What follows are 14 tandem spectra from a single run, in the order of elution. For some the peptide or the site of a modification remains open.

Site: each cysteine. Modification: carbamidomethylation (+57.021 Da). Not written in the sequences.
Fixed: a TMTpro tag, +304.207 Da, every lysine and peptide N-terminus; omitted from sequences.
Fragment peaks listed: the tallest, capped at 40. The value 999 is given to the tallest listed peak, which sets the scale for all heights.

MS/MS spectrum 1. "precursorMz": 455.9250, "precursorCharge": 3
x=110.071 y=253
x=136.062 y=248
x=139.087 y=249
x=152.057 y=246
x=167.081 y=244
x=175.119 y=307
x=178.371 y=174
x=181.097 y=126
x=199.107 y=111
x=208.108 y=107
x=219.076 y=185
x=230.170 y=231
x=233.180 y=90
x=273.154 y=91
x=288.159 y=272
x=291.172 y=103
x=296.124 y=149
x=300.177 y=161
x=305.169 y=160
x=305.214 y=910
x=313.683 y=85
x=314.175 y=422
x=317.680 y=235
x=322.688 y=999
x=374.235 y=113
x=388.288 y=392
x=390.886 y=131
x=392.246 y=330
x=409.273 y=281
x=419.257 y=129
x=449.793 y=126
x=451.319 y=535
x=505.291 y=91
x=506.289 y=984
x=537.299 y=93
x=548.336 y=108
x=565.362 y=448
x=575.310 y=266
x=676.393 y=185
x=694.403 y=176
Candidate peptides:
  SNS[Dehydrated]PENK: 0.90
Elemental formula: C46[13C]14H98N12[15N]4O19 | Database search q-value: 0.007 | Protein's organism: Mus musculus
Labelled peaks: 451.319 -> y1 | 565.362 -> y2 | 694.403 -> y3 | 392.246 -> b1 | 506.289 -> b2 | 575.310 -> b3 | 548.336 -> y2-NH3 | 676.393 -> y3-H2O | 296.124 -> int. S[Dehydrated]PE | 305.214 -> whole tag

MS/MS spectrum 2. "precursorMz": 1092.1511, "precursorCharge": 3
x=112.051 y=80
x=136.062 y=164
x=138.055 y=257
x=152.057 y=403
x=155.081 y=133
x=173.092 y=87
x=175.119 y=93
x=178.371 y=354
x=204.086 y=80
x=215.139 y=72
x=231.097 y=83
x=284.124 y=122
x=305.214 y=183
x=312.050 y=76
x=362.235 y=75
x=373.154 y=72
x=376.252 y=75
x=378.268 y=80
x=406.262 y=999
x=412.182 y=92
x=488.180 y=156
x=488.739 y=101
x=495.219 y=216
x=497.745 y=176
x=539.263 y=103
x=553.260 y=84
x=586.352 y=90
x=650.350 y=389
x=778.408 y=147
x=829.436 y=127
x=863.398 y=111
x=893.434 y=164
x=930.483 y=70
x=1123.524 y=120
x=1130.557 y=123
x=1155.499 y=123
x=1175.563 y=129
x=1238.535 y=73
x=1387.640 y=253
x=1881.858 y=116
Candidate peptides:
  TPM[Oxidation]QDTEAT[Phospho]PGEQTPDRPQSGSGGSELT: 0.50
  TP[Oxidation]MQDTEAT[Phospho]PGEQTPDRPQSGSGGSELT: 0.15
  TPM[Oxidation]QDTEATPGEQT[Phospho]PDRPQSGSGGSELT: 0.15
  TPM[Oxidation]QDT[Phospho]EATPGEQTPDRPQSGSGGSELT: 0.05
The site of the modification is ambiguous.
Protein's organism: Mus musculus
Labelled peaks for the leading candidate: 1175.563 -> y12 | 1387.640 -> y14 | 406.262 -> b1 | 650.350 -> b3 | 778.408 -> b4 | 893.434 -> b5 | 1123.524 -> b7 | 215.139 -> y2-H2O | 1881.858 -> y19-H2O | 586.352 -> b3-CH4SO | 829.436 -> b5-CH4SO | 930.483 -> b6-CH4SO | 1130.557 -> b8-CH4SO | 378.268 -> a1 | 284.124 -> int. PGE | 373.154 -> int. PM[Oxidation]Q | 412.182 -> int. PGEQ | 488.180 -> int. PM[Oxidation]QD | 305.214 -> whole tag

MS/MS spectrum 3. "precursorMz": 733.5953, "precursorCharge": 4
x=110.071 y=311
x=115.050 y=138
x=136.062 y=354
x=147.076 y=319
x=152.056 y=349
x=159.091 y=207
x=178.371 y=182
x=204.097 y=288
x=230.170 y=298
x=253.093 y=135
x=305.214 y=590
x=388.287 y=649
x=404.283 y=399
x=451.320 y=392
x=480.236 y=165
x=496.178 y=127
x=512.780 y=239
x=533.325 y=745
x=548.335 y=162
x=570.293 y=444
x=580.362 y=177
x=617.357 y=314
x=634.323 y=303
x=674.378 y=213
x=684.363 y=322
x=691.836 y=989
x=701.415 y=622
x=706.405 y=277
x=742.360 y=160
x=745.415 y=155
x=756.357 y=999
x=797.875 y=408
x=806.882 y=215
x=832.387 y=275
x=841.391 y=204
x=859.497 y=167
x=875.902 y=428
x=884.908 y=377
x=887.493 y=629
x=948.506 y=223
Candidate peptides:
  VEPAWHDQDETSSVKS[Phospho]DGAGGA: 0.45
  VEPAWHDQDETS[Phospho]SVKSDGAGGA: 0.30
  VEPAWHDQDETSS[Phospho]VKSDGAGGA: 0.15
  VEPAWHDQDET[Phospho]SSVKSDGAGGA: 0.10
The site of the modification is ambiguous.
Protein's organism: Mus musculus
Labelled peaks for the leading candidate: 147.076 -> y2 | 204.097 -> y3 | 404.283 -> b1 | 533.325 -> b2 | 701.415 -> b4 | 887.493 -> b5 | 512.780 -> b6^2 | 570.293 -> b7^2 | 634.323 -> b8^2 | 691.836 -> b9^2 | 756.357 -> b10^2 | 806.882 -> b11^2 | 948.506 -> y8-H3PO4 | 797.875 -> b11-H2O^2 | 841.391 -> b12-H2O^2 | 884.908 -> b13-H2O^2 | 859.497 -> a5 | 115.050 -> int. GG | 253.093 -> int. HD | 496.178 -> int. HDQD | 110.071 -> immonium H | 159.091 -> immonium W | 305.214 -> whole tag

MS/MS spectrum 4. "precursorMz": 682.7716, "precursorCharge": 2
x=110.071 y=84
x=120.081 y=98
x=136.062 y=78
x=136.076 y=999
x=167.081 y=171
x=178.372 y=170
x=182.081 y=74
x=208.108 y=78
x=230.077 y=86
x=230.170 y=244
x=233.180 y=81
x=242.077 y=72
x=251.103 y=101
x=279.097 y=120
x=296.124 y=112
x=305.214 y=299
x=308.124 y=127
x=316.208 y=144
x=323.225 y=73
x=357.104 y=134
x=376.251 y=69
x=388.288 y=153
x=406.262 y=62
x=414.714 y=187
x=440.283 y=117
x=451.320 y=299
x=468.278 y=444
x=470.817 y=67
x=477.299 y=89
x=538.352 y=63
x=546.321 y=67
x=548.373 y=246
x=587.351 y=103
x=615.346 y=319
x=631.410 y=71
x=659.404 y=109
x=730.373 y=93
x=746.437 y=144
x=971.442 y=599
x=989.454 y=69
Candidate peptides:
  YFDS[Phospho]GDYN: 0.98
Elemental formula: C52[13C]7H79N10[15N]2O23P | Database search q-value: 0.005
Labelled peaks: 296.124 -> y2 | 468.278 -> b1 | 615.346 -> b2 | 730.373 -> b3 | 279.097 -> y2-NH3 | 971.442 -> b6-H3PO4 | 440.283 -> a1 | 587.351 -> a2 | 120.081 -> immonium F | 136.076 -> immonium Y | 305.214 -> whole tag

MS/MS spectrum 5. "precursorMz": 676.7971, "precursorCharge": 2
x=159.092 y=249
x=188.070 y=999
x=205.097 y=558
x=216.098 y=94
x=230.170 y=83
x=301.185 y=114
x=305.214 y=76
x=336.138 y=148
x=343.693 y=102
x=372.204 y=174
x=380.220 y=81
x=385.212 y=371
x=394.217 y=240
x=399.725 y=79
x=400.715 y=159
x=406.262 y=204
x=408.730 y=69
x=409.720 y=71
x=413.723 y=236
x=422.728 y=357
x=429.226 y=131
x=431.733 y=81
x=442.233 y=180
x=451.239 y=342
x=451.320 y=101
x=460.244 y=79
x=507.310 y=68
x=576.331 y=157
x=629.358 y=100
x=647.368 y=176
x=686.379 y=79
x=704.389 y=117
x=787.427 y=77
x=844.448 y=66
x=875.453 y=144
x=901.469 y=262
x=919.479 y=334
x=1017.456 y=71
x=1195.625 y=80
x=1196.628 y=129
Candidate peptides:
  TTS[Phospho]AGTGGMW: 0.90
  TTSAGT[Phospho]GGMW: 0.05
The site of the modification is ambiguous.
Elemental formula: C48[13C]7H87N12[15N]2O21PS | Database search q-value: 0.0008
Labelled peaks for the leading candidate: 205.097 -> y1 | 336.138 -> y2 | 406.262 -> b1 | 507.310 -> b2 | 1017.456 -> b8 | 576.331 -> b3-H3PO4 | 647.368 -> b4-H3PO4 | 704.389 -> b5-H3PO4 | 919.479 -> b8-H3PO4 | 216.098 -> int. GTG | 159.092 -> immonium W | 305.214 -> whole tag

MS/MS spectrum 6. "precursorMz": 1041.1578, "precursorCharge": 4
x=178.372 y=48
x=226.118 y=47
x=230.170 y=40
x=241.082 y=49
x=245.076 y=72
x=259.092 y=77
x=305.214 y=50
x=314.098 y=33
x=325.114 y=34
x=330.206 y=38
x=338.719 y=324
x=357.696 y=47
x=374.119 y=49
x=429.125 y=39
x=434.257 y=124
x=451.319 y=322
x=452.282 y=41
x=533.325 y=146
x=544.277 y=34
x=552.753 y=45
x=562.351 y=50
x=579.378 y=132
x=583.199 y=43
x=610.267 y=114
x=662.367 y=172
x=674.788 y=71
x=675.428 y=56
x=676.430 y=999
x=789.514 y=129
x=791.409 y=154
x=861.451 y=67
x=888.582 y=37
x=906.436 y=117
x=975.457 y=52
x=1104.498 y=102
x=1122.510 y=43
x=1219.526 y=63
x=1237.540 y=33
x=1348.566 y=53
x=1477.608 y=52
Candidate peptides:
  EVEEDS[Phospho]EDEEMS[Phospho]EDEDDS[Phospho]SGEEEVVIPQK: 0.35
  EVEEDS[Phospho]EDEEMS[Phospho]EDEDDSS[Phospho]GEEEVVIPQK: 0.35
  EVEEDS[Phospho]EDEEMSEDEDDS[Phospho]S[Phospho]GEEEVVIPQK: 0.30
The site of the modification is ambiguous.
Protein's organism: Mus musculus
Labelled peaks for the leading candidate: 451.319 -> y1 | 579.378 -> y2 | 676.430 -> y3 | 338.719 -> y3^2 | 789.514 -> y4 | 888.582 -> y5 | 434.257 -> b1 | 533.325 -> b2 | 662.367 -> b3 | 791.409 -> b4 | 906.436 -> b5 | 562.351 -> y2-NH3 | 330.206 -> y3-NH3^2 | 975.457 -> b6-H3PO4 | 1104.498 -> b7-H3PO4 | 1219.526 -> b8-H3PO4 | 1348.566 -> b9-H3PO4 | 1477.608 -> b10-H3PO4 | 226.118 -> int. PQ | 241.082 -> int. EE-H2O | 245.076 -> int. ED | 259.092 -> int. EE | 374.119 -> int. EED | 305.214 -> whole tag

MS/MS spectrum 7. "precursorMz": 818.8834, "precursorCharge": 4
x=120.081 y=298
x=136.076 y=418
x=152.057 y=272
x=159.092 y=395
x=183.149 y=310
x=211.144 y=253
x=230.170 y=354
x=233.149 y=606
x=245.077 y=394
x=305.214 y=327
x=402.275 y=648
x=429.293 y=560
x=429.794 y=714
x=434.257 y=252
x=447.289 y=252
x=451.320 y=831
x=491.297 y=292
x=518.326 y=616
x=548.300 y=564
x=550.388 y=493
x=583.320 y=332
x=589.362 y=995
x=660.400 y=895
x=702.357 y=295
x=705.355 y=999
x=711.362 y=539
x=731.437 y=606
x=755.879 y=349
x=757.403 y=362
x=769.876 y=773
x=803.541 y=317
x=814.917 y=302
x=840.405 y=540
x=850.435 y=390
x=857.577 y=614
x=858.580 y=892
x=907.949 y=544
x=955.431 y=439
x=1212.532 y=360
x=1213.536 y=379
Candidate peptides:
  AAAAAAGDS[Phospho]DSWDADTFSMEDPVRK: 0.60
  AAAAAAGDSDS[Phospho]WDADTFSMEDPVRK: 0.25
The site of the modification is ambiguous.
Labelled peaks for the leading candidate: 451.320 -> y1 | 803.541 -> y4 | 402.275 -> y4^2 | 757.403 -> y10^2 | 814.917 -> y11^2 | 850.435 -> y12^2 | 907.949 -> y13^2 | 447.289 -> b2 | 518.326 -> b3 | 589.362 -> b4 | 660.400 -> b5 | 731.437 -> b6 | 120.081 -> immonium F | 159.092 -> immonium W | 305.214 -> whole tag

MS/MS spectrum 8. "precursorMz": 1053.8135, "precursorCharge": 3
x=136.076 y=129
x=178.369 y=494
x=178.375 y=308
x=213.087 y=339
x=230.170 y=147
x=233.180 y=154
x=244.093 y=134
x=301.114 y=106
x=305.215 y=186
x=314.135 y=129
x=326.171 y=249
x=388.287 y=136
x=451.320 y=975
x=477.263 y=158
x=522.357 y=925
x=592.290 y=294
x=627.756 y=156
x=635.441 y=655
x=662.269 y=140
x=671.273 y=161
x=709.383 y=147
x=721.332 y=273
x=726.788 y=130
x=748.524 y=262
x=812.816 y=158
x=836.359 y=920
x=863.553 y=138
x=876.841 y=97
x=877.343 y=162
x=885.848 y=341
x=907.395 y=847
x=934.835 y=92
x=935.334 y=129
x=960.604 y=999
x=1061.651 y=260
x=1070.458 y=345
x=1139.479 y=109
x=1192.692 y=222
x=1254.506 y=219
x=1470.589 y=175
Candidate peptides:
  GDDEDAYS[Phospho]DSEGNEVMTPDILAK: 0.90
  GDDEDAYSDS[Phospho]EGNEVMTPDILAK: 0.05
The site of the modification is ambiguous.
Elemental formula: C117[13C]14H206N27[15N]4O54PS | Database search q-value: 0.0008
Labelled peaks for the leading candidate: 451.320 -> y1 | 522.357 -> y2 | 635.441 -> y3 | 748.524 -> y4 | 863.553 -> y5 | 960.604 -> y6 | 1061.651 -> y7 | 1192.692 -> y8 | 477.263 -> b2 | 592.290 -> b3 | 721.332 -> b4 | 836.359 -> b5 | 907.395 -> b6 | 1070.458 -> b7 | 1139.479 -> b8-H3PO4 | 1254.506 -> b9-H3PO4 | 1470.589 -> b11-H3PO4 | 213.087 -> int. PD | 244.093 -> int. NE | 301.114 -> int. EGN | 314.135 -> int. TPD | 326.171 -> int. PDI | 136.076 -> immonium Y | 305.215 -> whole tag

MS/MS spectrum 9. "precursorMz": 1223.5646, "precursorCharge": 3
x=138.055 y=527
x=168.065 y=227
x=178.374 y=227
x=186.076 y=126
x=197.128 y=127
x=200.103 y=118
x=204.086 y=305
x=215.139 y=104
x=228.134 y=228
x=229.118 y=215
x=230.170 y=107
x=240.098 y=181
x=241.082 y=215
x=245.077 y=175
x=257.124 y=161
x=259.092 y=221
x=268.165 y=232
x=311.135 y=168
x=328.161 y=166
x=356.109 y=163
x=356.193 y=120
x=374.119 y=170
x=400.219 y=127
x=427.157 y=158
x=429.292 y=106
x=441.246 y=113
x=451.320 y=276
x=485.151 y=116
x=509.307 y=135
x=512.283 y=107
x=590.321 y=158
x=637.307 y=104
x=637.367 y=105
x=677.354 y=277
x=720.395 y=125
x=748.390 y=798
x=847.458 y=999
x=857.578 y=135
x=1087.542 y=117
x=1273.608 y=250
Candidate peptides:
  GNNSAVGS[Phospho]NADLTIEEDEEEEPVALQQAQQV: 0.60
  none of these: 0.40
Labelled peaks: 590.321 -> b3 | 677.354 -> b4 | 748.390 -> b5 | 847.458 -> b6 | 228.134 -> y2-H2O | 229.118 -> y2-NH3 | 356.193 -> y3-H2O | 1087.542 -> b9-H3PO4 | 1273.608 -> b11-H3PO4 | 720.395 -> a5 | 268.165 -> int. PVA | 328.161 -> int. QQA | 356.109 -> int. EED-H2O | 374.119 -> int. EED | 441.246 -> int. ALQQ | 509.307 -> int. PVALQ | 637.367 -> int. PVALQQ

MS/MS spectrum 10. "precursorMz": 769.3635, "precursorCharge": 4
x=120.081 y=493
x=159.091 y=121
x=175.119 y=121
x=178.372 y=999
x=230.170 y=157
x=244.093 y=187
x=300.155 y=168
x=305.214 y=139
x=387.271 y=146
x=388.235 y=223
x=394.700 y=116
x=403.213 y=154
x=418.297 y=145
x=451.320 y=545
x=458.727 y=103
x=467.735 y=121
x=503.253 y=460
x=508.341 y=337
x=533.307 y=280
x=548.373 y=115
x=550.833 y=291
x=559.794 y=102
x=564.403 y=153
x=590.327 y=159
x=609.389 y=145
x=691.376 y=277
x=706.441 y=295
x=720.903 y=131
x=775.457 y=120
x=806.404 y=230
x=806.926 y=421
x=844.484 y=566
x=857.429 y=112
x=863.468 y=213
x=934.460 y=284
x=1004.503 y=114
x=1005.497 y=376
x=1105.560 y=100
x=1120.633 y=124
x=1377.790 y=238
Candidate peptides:
  PMGTDQAIDALSSDFTCSS[Phospho]PTGK: 0.98
Elemental formula: C114[13C]14H207N28[15N]4O48PS2 | Protein's organism: Mus musculus
Labelled peaks: 451.320 -> y1 | 508.341 -> y2 | 609.389 -> y3 | 706.441 -> y4 | 533.307 -> b2 | 590.327 -> b3 | 691.376 -> b4 | 806.404 -> b5 | 934.460 -> b6 | 1005.497 -> b7 | 775.457 -> y5-H3PO4 | 388.235 -> y5-H3PO4^2 | 300.155 -> int. AID | 120.081 -> immonium F | 305.214 -> whole tag

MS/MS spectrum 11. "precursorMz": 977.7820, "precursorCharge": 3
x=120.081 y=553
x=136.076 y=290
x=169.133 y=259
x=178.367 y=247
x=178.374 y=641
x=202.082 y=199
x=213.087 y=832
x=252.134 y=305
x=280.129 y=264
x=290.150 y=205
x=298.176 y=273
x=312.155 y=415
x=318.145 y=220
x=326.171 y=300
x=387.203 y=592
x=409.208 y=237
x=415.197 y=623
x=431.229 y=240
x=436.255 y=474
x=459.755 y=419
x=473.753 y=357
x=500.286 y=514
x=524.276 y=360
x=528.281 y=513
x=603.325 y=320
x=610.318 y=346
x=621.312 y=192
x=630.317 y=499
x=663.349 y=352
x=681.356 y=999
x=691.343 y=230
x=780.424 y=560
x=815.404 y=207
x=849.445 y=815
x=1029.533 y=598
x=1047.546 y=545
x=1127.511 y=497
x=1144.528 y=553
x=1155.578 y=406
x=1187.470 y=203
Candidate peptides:
  MSSAVS[Phospho]PTPDITSEPPGYIYSSNF: 0.90
Elemental formula: C121[13C]7H193N26[15N]2O46PS | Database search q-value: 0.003
Labelled peaks: 280.129 -> y2 | 1144.528 -> y10 | 436.255 -> b1 | 610.318 -> b3 | 681.356 -> b4 | 780.424 -> b5 | 663.349 -> b4-H2O | 849.445 -> b6-H3PO4 | 1047.546 -> b8-H3PO4 | 1127.511 -> b8-H2O | 252.134 -> int. PPG | 318.145 -> int. PGY | 326.171 -> int. PDI | 415.197 -> int. PPGY | 431.229 -> int. PGYI | 528.281 -> int. PPGYI | 691.343 -> int. PPGYIY | 120.081 -> immonium F | 136.076 -> immonium Y

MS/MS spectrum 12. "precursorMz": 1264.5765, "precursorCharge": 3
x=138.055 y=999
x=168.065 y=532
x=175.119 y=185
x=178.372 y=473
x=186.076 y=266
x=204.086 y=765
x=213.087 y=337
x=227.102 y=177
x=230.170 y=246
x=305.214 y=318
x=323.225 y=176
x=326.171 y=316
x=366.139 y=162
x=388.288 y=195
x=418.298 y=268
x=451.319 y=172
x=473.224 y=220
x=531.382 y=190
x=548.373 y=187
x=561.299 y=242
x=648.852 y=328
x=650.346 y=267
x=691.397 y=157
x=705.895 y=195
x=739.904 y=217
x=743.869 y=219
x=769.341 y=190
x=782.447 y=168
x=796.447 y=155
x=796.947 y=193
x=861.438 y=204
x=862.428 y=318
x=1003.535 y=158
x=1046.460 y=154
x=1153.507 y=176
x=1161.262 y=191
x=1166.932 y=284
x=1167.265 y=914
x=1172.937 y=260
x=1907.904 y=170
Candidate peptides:
  GQEQNPRLS[Phospho]ISLPS[Phospho]YES[Phospho]LTGLDEATPTSTR: 0.10
  GQEQNPRLS[Phospho]IS[Phospho]LPSYES[Phospho]LTGLDEATPTSTR: 0.10
  GQEQNPRLS[Phospho]ISLPSYES[Phospho]LT[Phospho]GLDEATPTSTR: 0.05
  GQEQNPRLS[Phospho]ISLPS[Phospho]YESLT[Phospho]GLDEATPTSTR: 0.05
  none of these: 0.70
The site of the modification is ambiguous.
Labelled peaks for the leading candidate: 175.119 -> y1 | 561.299 -> y5 | 862.428 -> y8 | 861.438 -> b5 | 648.852 -> b9-H3PO4^2 | 305.214 -> whole tag

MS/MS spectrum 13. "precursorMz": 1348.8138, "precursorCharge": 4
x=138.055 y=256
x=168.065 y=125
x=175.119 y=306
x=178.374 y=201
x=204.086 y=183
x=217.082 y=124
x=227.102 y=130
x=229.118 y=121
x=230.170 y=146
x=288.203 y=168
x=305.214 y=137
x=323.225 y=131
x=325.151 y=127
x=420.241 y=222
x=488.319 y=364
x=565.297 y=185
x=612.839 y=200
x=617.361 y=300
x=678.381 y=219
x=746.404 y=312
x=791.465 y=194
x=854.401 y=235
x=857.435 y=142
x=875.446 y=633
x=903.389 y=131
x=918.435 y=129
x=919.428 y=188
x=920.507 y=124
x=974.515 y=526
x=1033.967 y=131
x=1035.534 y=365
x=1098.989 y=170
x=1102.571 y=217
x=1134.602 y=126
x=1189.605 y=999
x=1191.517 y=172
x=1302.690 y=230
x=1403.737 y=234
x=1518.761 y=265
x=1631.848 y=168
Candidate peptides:
  DKQEDS[Phospho]S[Phospho]DDDETEEGEVEDENSS[Phospho]DVELDTLSQVEEESLLR: 0.25
  DKQEDS[Phospho]S[Phospho]DDDETEEGEVEDENS[Phospho]SDVELDTLSQVEEESLLR: 0.20
  DKQEDS[Phospho]S[Phospho]DDDET[Phospho]EEGEVEDENSSDVELDTLSQVEEESLLR: 0.10
  DKQEDSS[Phospho]DDDETEEGEVEDENS[Phospho]S[Phospho]DVELDTLSQVEEESLLR: 0.05
  none of these: 0.40
The site of the modification is ambiguous.
Labelled peaks for the leading candidate: 175.119 -> y1 | 288.203 -> y2 | 488.319 -> y4 | 617.361 -> y5 | 746.404 -> y6 | 875.446 -> y7 | 974.515 -> y8 | 1102.571 -> y9 | 1189.605 -> y10 | 1302.690 -> y11 | 1403.737 -> y12 | 1518.761 -> y13 | 1631.848 -> y14 | 420.241 -> b1 | 612.839 -> b5^2 | 857.435 -> y7-H2O | 903.389 -> b10-H3PO4^2 | 217.082 -> int. DT | 229.118 -> int. EV | 305.214 -> whole tag

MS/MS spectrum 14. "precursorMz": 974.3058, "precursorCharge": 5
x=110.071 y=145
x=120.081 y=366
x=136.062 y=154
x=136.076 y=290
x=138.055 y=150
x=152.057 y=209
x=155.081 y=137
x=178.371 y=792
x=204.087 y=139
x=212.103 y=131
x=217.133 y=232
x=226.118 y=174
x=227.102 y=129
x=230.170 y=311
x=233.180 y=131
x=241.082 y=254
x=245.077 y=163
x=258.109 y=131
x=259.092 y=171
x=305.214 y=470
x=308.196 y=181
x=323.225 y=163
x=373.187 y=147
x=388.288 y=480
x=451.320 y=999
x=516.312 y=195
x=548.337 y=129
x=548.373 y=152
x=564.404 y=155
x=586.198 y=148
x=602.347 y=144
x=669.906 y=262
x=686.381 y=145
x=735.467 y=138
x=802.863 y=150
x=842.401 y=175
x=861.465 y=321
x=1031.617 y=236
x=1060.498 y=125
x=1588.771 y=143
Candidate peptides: no confident match

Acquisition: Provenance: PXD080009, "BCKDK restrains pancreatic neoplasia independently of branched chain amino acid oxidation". Origin (species): Mus musculus. Pancreas ground under liquid nitrogen, lysed with SDC, S-trap tryptic digestion, TMTpro 16-plex labelling, Fe-NTA phosphopeptide enrichment, nanoLC Orbitrap Fusion Lumos with FAIMS, DDA hrMS2. The sample: material: pancreas tissue; extract: phosphopeptide enrichment (Fe-NTA). Digestion of the proteins employed trypsin. Mass spectrometer Orbitrap Fusion Lumos, fragmentation HCD.